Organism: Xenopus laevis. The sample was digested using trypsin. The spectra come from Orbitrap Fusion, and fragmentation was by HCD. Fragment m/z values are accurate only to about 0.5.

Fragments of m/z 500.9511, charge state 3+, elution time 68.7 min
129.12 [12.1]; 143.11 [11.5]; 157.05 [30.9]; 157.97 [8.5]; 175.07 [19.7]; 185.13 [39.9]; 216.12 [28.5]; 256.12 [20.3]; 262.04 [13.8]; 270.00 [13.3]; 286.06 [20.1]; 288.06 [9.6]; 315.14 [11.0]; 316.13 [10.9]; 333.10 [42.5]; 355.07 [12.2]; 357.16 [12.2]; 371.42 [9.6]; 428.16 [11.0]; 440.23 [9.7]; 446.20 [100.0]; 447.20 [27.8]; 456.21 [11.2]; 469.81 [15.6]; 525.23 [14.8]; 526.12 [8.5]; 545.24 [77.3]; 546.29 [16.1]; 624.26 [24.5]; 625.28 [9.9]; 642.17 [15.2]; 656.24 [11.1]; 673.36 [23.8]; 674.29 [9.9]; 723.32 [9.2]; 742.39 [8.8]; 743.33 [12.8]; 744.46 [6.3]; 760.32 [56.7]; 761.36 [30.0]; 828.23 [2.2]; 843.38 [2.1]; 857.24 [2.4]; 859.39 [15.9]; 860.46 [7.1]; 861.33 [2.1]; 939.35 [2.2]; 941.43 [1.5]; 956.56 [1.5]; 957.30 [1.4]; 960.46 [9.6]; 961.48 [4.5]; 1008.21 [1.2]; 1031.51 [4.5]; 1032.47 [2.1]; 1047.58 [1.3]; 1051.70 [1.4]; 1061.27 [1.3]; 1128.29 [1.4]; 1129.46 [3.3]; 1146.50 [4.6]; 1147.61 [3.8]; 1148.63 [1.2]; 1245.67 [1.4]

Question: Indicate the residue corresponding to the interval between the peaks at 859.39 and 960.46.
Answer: They sit 101.07 apart, and that matches threonine (T) (residue mass 101.05).

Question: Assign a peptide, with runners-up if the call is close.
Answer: LAAVDATVSQVLASR
Conf.: 99%

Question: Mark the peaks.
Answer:
157.05	a2 or y1-H2O
175.07	y1
185.13	b2
256.12	b3
262.04	y2
315.14	y3-H2O
333.10	y3
355.07	b4
428.16	y4-H2O
446.20	y4
447.20	y4 isotope
469.81	b10-H2O^2+
545.24	y5
546.29	y5 isotope
624.26	b7-H2O
625.28	b7-H2O isotope
642.17	b7
656.24	y6-NH3
673.36	y6
674.29	y6 isotope
723.32	b8-H2O
743.33	y7-NH3
744.46	y7-NH3 isotope
760.32	y7
761.36	y7 isotope
828.23	b9
859.39	y8
860.46	y8 isotope
939.35	b10-NH3
960.46	y9
961.48	y9 isotope
1031.51	y10
1032.47	y10 isotope
1129.46	y11-NH3
1146.50	y11
1147.61	y11 isotope
1245.67	y12

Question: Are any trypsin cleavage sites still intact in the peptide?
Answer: There are none.

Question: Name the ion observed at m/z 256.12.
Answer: m/z 256.12 is assigned as b3, that is, the first 3 residues (LAA), charge 1+.